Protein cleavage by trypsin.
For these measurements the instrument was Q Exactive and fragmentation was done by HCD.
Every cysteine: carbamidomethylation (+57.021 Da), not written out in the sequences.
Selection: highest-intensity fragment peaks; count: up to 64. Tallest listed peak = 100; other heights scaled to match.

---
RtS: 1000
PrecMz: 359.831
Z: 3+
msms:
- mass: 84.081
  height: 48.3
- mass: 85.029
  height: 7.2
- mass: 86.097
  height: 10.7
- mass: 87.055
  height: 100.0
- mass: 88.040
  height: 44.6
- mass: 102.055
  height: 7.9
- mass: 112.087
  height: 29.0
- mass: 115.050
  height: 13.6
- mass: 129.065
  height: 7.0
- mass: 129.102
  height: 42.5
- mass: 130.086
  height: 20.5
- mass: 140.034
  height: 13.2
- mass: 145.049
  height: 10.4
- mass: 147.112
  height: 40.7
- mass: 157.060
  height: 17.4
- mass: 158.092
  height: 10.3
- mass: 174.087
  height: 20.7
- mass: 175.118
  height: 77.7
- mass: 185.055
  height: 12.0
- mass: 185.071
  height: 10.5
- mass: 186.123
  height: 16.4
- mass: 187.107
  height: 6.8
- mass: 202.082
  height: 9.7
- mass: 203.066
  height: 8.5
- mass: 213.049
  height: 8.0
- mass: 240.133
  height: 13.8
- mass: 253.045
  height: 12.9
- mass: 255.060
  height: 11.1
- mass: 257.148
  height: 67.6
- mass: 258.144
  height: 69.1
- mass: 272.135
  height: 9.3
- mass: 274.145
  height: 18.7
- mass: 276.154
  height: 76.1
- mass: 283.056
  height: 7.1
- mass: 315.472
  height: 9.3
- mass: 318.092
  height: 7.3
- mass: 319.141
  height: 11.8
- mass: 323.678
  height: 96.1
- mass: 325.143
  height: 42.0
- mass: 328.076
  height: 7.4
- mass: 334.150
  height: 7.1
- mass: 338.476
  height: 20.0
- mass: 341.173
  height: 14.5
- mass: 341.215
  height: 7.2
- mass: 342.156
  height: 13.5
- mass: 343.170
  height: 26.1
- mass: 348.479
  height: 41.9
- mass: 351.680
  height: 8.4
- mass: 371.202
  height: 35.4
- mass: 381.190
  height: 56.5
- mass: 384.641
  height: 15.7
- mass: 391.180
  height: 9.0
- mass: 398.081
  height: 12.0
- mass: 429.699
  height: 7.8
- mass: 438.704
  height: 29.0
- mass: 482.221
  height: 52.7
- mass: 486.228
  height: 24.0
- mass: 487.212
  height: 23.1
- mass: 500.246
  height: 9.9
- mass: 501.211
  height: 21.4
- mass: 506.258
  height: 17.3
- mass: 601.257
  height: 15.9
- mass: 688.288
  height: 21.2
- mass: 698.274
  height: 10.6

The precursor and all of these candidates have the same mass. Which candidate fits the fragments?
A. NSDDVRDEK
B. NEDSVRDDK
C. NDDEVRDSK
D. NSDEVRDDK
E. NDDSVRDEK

A

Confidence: confident, 99%
Peak identities:
mz,ion
84.081,imm K-NH3
87.055,a1
88.040,imm D
102.055,imm E
112.087,imm R-NH3
129.102,y1-H2O
130.086,y1-NH3
147.112,y1
174.087,a2
185.055,b2-NH3
202.082,b2
258.144,y2-H2O
274.145,y4 2+
276.154,y2
318.092,int SDD
323.678,y5 2+
371.202,int DVR
381.190,y6 2+
391.180,y3
429.699,y7-H2O 2+
438.704,y7 2+
482.221,y8 2+
486.228,int DDVR
500.246,int VRDE